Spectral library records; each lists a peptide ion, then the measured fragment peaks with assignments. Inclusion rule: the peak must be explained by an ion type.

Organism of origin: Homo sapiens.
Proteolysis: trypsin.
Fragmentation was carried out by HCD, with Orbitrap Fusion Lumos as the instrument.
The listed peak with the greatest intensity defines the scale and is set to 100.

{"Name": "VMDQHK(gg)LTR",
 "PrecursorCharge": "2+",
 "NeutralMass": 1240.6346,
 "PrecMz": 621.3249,
 "mzs": [440.249,571.787,631.378,768.457,1011.527],
 "intensities": [65,88,73,100,96],
 "ion": ["y6-NH3^2+","y8^2+","y4","y5","y7"]}
Est. probability: 99%